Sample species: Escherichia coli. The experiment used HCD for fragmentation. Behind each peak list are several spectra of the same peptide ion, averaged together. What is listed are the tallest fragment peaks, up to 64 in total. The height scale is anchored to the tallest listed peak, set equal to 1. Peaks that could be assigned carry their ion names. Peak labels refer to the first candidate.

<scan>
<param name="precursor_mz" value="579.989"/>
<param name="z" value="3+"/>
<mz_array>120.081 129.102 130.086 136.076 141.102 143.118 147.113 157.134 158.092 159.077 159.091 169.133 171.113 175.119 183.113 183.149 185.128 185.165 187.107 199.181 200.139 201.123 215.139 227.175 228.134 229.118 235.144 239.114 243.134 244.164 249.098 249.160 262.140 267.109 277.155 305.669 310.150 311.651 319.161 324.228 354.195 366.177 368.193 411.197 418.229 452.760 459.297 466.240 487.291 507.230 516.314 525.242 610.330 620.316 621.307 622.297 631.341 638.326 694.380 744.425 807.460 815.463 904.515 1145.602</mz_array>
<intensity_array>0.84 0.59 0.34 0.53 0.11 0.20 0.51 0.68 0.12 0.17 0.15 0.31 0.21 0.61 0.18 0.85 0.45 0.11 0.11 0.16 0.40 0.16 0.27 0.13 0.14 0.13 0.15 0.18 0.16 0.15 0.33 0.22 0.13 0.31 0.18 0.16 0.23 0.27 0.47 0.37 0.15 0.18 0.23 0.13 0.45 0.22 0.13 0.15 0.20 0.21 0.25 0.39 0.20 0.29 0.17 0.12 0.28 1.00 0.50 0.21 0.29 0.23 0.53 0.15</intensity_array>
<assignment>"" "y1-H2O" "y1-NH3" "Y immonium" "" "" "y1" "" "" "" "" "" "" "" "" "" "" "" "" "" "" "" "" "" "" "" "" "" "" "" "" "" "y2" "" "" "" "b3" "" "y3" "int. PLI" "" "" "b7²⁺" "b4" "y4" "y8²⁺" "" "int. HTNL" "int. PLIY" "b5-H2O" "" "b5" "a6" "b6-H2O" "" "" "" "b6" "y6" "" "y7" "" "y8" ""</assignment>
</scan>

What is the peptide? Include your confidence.
TAHTNLPVPLIYVGDK
Chance of being right: 0.99